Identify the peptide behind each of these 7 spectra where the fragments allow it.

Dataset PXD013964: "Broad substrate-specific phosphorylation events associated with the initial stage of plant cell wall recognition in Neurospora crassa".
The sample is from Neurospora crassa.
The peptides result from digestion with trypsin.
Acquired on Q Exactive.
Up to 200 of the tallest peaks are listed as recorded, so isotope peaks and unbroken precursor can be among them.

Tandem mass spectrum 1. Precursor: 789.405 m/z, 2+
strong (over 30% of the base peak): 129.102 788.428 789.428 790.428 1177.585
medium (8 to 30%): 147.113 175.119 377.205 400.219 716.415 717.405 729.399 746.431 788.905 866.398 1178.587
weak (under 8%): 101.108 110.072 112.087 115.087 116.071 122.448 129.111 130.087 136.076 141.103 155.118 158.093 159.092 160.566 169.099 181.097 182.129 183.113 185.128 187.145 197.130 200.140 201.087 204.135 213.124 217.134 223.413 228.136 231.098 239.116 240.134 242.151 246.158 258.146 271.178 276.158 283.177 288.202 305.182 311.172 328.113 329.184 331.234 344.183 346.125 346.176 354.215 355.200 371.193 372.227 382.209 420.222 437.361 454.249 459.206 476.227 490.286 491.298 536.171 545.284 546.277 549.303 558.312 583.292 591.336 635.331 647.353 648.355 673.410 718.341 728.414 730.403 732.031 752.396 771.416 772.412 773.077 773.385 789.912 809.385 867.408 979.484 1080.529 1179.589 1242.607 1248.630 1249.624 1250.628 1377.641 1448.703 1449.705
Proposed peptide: KAEAPTLGPEYSGTR at M+1 (confident)
Chemical formula: C68H109N19O24
Backbone bonds with an ion: 11 of 14
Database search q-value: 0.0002
Order not shown by the fragments: P9-E10, S12-T14
Fragment ions: a1 (101.108), R-NH3 immonium (112.087), Y immonium (136.076), y1-NH3 (158.093), y1 (175.119), b2-H2O (182.129), b2-NH3 (183.113), b2 (200.140), b3-H2O (311.172), b3 (329.184), a4 (372.227), b4-H2O (382.209), b4 (400.219), y4 (420.222), y5 (583.292), parent^2 (788.905), y7 (809.385), y8 (866.398), y8 M+1 (867.408), y9 (979.484), y10 (1080.529), y11 (1177.585), y11 M+1 (1178.587), y11 M+2 (1179.589), y12 (1248.630), y12 M+1 (1249.624), y12 M+2 (1250.628), y13 (1377.641), y14 (1448.703), y14 M+1 (1449.705)

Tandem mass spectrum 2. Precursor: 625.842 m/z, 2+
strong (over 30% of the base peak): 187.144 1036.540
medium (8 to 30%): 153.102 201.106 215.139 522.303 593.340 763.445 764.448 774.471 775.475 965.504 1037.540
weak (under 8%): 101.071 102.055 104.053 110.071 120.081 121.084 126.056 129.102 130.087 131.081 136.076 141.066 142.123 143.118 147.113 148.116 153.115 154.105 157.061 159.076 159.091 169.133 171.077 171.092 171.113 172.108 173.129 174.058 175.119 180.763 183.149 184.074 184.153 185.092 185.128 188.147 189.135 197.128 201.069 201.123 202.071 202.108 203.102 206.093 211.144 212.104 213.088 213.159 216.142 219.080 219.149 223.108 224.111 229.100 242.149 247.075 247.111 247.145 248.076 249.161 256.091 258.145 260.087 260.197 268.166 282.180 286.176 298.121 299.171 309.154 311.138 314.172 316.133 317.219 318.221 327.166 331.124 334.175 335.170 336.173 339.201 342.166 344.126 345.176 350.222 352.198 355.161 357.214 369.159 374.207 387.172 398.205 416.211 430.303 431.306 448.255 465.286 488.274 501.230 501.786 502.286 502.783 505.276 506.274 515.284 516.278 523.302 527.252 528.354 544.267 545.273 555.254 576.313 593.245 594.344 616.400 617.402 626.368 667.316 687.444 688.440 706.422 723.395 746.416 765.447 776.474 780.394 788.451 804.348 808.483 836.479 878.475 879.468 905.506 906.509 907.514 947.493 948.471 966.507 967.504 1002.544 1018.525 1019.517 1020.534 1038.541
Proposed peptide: TIASDGIAGLYR[+14.0157] (probable)
Chemical formula: C55H91N15O18
Backbone bonds with an ion: 10 of 11
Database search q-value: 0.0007
Order not shown by the fragments: T1-I2
Fragment ions: internal AS-CO (131.081), Y immonium (136.076), internal AS-H2O (141.066), internal GI-CO (143.118), internal AS (159.076), internal GI (171.113), y1-NH3 (172.108), internal IA (185.128), a2 (187.144), a2 M+1 (188.147), y1 (189.135), b2-H2O (197.128), b2 (215.139), b2 M+1 (216.142), internal GIA (242.149), internal SDG (260.087), b3-H2O (268.166), b3 (286.176), internal GIAG (299.171), internal ASDG (331.124), internal GLY (334.175), y2-NH3 (335.170), y2-NH3 M+1 (336.173), y2 (352.198), y3-NH3 (448.255), y3 (465.286), y4-NH3 (505.276), y4 (522.303), y4 M+1 (523.302), y5-NH3 (576.313), y5 (593.340), y5 M+1 (594.344), y6 (706.422), y7-NH3 (746.416), y7 (763.445), y7 M+1 (764.448), y7 M+2 (765.447), y8 (878.475), y9-H2O (947.493), y9-NH3 (948.471), y9 (965.504), y9 M+1 (966.507), y9 M+2 (967.504), y10-H2O (1018.525), y10 (1036.540), y10 M+1 (1037.540), y10 M+2 (1038.541)

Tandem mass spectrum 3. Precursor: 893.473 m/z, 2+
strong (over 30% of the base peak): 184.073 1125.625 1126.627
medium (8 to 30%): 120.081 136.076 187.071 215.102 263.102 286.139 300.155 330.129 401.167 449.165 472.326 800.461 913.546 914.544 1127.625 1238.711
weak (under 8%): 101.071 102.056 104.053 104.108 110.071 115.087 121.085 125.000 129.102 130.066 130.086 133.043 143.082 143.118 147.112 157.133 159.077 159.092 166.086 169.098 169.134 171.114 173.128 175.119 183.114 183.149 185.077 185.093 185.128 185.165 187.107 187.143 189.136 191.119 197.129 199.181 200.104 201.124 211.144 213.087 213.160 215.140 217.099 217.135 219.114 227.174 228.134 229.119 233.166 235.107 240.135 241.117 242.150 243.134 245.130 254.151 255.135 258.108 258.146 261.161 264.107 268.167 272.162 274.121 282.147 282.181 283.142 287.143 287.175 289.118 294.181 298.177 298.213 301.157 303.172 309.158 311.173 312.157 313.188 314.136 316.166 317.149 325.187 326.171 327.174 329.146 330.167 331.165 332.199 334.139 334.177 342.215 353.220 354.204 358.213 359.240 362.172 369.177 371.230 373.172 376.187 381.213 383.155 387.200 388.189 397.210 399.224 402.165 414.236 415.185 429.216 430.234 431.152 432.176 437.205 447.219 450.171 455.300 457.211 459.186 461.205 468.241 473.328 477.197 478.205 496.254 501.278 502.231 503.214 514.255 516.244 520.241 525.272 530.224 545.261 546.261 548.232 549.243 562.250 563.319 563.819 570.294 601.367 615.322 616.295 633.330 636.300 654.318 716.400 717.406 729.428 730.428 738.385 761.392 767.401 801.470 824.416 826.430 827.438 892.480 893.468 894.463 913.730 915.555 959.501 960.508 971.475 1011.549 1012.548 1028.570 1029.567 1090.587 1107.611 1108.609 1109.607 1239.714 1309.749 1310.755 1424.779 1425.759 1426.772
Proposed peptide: FDVDALPDLAQELGIR[+14.0157] (probable)
Chemical formula: C80H128N20O26
Backbone bonds with an ion: 13 of 15
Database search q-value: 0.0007
Order not shown by the fragments: F1-D2, G14-I15
Fragment ions: Q immonium (101.071), E immonium (102.056), F immonium (120.081), F immonium M+1 (121.085), y1 (189.136), a2 (235.107), b2 (263.102), b2 M+1 (264.107), internal ALP (282.181), internal VDA (286.139), internal VDA M+1 (287.143), internal DAL (300.155), internal DAL M+1 (301.157), internal LAQ (313.188), internal LPD (326.171), internal LPD M+1 (327.174), internal AQE (329.146), internal DVD (330.129), a3 (334.177), y3-NH3 (342.215), y3 (359.240), b3 (362.172), internal DALP (397.210), internal VDAL (399.224), internal DVDA (401.167), y4-NH3 (455.300), b4-H2O (459.186), y4 (472.326), y4 M+1 (473.328), b4 (477.197), b4 M+1 (478.205), a5 (520.241), b5-H2O (530.224), b5 (548.232), y10^2 (563.319), y10^2 M+1 (563.819), y5 (601.367), y6 (729.428), y6 M+1 (730.428), y7 (800.461), y7 M+1 (801.470), parent^2 (893.468), y8 (913.546), y8 M+1 (914.544), y8 M+2 (915.555), y9-NH3 (1011.549), y9-NH3 M+1 (1012.548), y9 (1028.570), y9 M+1 (1029.567), y10-H2O (1107.611), y10-NH3 (1108.609), y10-NH3 M+1 (1109.607), y10 (1125.625), y10 M+1 (1126.627), y10 M+2 (1127.625), y11 (1238.711), y11 M+1 (1239.714), y12 (1309.749), y12 M+1 (1310.755), y13 (1424.779)

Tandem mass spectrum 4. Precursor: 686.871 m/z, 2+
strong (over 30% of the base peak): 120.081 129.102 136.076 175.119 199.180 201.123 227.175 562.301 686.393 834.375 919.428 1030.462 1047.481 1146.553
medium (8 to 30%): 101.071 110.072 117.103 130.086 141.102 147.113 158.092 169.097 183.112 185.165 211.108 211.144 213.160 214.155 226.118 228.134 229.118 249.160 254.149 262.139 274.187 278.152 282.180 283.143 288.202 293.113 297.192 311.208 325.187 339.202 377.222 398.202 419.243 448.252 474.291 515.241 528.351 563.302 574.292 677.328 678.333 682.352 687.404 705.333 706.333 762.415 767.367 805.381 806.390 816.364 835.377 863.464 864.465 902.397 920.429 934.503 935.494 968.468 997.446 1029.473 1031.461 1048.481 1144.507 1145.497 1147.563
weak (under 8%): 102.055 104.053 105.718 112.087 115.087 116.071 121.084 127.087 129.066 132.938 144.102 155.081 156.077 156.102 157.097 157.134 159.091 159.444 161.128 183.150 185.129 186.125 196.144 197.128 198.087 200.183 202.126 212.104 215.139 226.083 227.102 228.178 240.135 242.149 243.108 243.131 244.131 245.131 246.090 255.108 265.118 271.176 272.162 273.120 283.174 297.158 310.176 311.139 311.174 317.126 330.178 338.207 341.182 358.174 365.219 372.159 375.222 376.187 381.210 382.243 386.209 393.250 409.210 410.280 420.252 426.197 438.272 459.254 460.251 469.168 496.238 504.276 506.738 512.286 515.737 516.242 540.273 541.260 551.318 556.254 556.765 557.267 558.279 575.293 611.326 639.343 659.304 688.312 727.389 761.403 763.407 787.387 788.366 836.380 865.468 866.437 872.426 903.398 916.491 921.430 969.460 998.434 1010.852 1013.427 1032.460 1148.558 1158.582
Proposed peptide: LLVQNQDE[+14.0157]MIR (probable)
Chemical formula: C58H101N17O19S
Backbone bonds with an ion: 9 of 10
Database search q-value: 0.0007
Order not shown by the fragments: none
Fragment ions: Q immonium (101.071), M immonium (104.053), R-NH3 immonium (112.087), y1-NH3 (158.092), y1 (175.119), a2 (199.180), a2 M+1 (200.183), b2 (227.175), b2 M+1 (228.178), y2-NH3 (271.176), y2 (288.202), y3 (419.243), y8-H2O^2 (515.241), b5-NH3 (551.318), y4 (562.301), y4 M+1 (563.302), y5 (677.328), y5 M+1 (678.333), y6-NH3 (788.366), y6 (805.381), y6 M+1 (806.390), y7-NH3 (902.397), y7-NH3 M+1 (903.398), y7 (919.428), y7 M+1 (920.429), y7 M+2 (921.430), y8-H2O (1029.473), y8-NH3 (1030.462), y8-NH3 M+1 (1031.461), y8-NH3 M+2 (1032.460), y8 (1047.481), y8 M+1 (1048.481), y9 (1146.553), y9 M+1 (1147.563), y9 M+2 (1148.558)

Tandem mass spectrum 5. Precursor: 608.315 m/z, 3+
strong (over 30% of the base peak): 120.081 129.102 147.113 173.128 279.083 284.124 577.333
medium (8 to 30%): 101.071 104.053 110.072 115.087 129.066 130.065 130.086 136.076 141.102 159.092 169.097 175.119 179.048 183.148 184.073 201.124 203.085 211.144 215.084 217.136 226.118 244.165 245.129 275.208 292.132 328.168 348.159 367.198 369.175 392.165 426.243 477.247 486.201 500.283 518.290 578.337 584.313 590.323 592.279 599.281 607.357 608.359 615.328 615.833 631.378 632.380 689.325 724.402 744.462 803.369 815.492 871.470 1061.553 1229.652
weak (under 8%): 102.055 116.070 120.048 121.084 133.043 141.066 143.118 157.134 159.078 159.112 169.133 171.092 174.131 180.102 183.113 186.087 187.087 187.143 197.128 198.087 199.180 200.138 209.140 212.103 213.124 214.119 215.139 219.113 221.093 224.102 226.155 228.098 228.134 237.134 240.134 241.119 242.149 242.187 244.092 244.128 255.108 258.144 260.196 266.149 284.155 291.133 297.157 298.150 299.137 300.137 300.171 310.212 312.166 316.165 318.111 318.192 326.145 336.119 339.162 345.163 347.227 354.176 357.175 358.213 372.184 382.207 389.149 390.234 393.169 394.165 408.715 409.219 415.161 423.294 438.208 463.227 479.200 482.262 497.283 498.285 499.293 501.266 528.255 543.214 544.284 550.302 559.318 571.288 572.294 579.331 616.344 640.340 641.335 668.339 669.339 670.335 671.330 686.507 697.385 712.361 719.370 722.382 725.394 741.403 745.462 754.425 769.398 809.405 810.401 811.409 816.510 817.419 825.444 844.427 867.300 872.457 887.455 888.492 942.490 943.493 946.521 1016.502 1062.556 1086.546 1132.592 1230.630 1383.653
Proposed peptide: SLM[+15.9949]MLPADMALIQDKK at M+2 (probable); else SLMM[+15.9949]LPADMALIQDKK at M+2 (unlikely)
These differ only in where the modification sits.
Chemical formula: C78H137N19O24S3
Backbone bonds with an ion: 14 of 15
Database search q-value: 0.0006
Order not shown by the fragments: S1-L2
Fragment ions, taking the likeliest candidate: Q immonium (101.071), M immonium (104.053), y1-H2O (129.102), y1-NH3 (130.086), y1 (147.113), a2 (173.128), a2 M+1 (174.131), b2-H2O (183.113), b2 (201.124), y2 (275.208), internal PAD (284.124), internal ADM (318.111), b3 (348.159), internal IQD (357.175), internal QDK (372.184), internal ADMA (389.149), y3 (390.234), internal LM[+15.9949]M (392.165), internal LM[+15.9949]M M+1 (393.169), internal PADM (415.161), b4 (479.200), internal PADMA (486.201), y4-H2O (500.283), y4-NH3 (501.266), y4 (518.290), b5 (592.279), internal PADMAL (599.281), y11^2 (615.328), y11^2 M+1 (615.833), y5 (631.378), y5 M+1 (632.380), b6-H2O (671.330), b6 (689.325), y6 (744.462), y6 M+1 (745.462), y7 (815.492), y8 (946.521), y9 (1061.553), y9 M+1 (1062.556), y10 (1132.592), y11 (1229.652)

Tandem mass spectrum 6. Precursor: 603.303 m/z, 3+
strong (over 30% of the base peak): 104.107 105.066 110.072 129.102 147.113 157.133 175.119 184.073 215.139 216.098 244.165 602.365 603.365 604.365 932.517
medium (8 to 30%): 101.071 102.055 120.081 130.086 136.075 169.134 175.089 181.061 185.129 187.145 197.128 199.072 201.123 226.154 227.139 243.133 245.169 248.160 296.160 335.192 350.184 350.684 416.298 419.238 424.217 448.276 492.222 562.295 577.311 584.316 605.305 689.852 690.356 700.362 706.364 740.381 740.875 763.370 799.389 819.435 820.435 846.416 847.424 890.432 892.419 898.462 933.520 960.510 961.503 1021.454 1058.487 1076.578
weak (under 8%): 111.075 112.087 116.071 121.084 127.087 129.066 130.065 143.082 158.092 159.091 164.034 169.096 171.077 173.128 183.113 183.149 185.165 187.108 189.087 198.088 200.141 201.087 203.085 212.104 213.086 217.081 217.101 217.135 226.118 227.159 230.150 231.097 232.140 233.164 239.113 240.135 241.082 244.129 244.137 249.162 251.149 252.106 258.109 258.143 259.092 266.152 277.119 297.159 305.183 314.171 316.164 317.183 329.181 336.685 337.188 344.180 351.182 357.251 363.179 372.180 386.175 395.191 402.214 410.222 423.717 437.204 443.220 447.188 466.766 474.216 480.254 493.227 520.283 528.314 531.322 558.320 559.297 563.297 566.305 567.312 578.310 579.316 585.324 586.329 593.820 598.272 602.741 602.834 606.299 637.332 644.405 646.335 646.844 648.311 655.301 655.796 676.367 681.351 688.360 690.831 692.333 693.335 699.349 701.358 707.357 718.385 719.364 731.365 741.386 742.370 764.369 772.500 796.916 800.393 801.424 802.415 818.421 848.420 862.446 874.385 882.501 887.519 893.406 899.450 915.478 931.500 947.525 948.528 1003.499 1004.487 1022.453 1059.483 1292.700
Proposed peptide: ELVGVNHC[+57.0215]VGHIEMGR at M+1 (probable)
Chemical formula: C75H123N25O23S2
Backbone bonds with an ion: 12 of 15
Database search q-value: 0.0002
Order not shown by the fragments: E1-L2, V3-V5
Fragment ions: a1 (102.055), H immonium (110.072), H immonium M+1 (111.075), R-NH3 immonium (112.087), y1-NH3 (158.092), y1 (175.119), a2 (215.139), y2 (232.140), b2 (243.133), b2 M+1 (244.137), y3 (363.179), y4-H2O (474.216), y4 (492.222), y4 M+1 (493.227), y10^2 (598.272), y5 (605.305), y11^2 (655.301), y6 (742.370), y7 (799.389), y7 M+1 (800.393), y8 (898.462), y9 (1058.487), y9 M+1 (1059.483)

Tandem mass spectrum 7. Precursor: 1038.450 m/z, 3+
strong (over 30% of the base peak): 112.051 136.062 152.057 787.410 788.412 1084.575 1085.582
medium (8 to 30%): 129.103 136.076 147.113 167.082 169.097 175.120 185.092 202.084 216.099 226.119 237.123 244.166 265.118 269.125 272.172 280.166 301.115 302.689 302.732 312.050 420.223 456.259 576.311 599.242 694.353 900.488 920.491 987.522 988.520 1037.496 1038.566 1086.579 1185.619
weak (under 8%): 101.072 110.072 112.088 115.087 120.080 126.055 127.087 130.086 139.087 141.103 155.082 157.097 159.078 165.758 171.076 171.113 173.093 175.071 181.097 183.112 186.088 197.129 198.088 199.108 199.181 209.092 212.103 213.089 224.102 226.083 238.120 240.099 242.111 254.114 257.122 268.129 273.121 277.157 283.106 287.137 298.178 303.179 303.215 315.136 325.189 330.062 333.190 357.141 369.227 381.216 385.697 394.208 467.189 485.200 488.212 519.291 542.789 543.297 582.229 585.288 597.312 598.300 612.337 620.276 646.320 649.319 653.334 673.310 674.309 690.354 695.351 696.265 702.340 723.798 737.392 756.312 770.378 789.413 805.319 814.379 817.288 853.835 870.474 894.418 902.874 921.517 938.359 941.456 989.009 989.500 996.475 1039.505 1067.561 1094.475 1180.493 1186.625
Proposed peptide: SSGS[+79.9663]PSNNQNSNGQSQSNATPSLPNGVSGTR at M+2 (unlikely); else SSGSPSNNQNSNGQSQS[+79.9663]NATPSLPNGVSGTR at M+2 (unlikely); else SSGSPSNNQNSN[+0.9840]GQSQS[+79.9663]NATPSLPNGVSGTR at M+1 (unlikely); else SSGSPSNNQNSNGQS[+79.9663]QSNATPSLPNGVSGTR at M+2 (unlikely)
Fragment ions, taking the likeliest candidate: Q immonium (101.072), R-NH3 immonium (112.088), b2 (175.071), y1 (175.120), internal PNG (269.125), internal GQS (273.121), internal PSL-H2O (280.166), internal NAT (287.137), internal PSL (298.178), b4-H3PO4 (301.115), internal LPN (325.189), y3 (333.190), y8-NH3^2 (385.697), y8^2 (394.208), y4 (420.223), b6-H3PO4 (485.200), y5 (519.291), y11^2 (542.789), y6 (576.311), b7-H3PO4 (599.242), y7 (690.354), y8-NH3 (770.378), y8 (787.410), y8 M+1 (788.412), y8 M+2 (789.413), y9 (900.488), y10 (987.522), y10 M+1 (988.520), y11-NH3 (1067.561), y11 (1084.575), y11 M+1 (1085.582), y11 M+2 (1086.579), y12 (1185.619), y12 M+1 (1186.625)